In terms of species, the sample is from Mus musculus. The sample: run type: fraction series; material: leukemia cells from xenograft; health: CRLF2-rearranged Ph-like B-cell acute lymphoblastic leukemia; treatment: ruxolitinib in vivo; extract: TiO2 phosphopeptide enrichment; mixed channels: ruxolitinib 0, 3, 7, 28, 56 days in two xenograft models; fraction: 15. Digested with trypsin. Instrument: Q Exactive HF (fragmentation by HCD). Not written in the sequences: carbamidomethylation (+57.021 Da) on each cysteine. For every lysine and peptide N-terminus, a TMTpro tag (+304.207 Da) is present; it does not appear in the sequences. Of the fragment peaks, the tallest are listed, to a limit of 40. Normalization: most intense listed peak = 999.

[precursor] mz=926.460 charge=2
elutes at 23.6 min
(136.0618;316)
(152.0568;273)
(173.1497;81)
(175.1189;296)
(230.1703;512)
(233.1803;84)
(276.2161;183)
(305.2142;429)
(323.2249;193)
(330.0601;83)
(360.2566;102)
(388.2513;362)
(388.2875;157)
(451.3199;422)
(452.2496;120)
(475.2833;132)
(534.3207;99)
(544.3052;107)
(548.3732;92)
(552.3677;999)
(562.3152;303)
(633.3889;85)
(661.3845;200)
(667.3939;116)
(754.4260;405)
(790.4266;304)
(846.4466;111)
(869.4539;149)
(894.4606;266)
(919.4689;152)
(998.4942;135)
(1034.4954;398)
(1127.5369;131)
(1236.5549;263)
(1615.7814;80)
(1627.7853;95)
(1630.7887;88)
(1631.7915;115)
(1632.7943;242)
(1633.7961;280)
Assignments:
ion	m/z
y1	451.3199
y2	552.3677
y3	667.3939
y4	754.4260
y5	869.4539
y6	998.4942
y7	1127.5369
b1	452.2496
b2-CH4SO	475.2833
b3-CH4SO	562.3152
b4-CH4SO	661.3845
b5-CH4SO	790.4266
b6-CH4SO	919.4689
b7-CH4SO	1034.4954
b9-CH4SO	1236.5549
p-CH4SO++	894.4606
tag ion	305.2142
Candidate sequences:
- M(ox)SSVEEDSDTK (secure, 99%)
Mods: oxidation on M1 | Calculated mass: 1850.9065 Da | Backbone bonds with an ion: 8 of 10 | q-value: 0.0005 | Protein: Scaffold attachment factor B1 (Safb, D3YXK2) | Position in protein: 404-414 | Measured neutral mass: 1850.905 Da | Order not fixed by the main ion series: S2-V4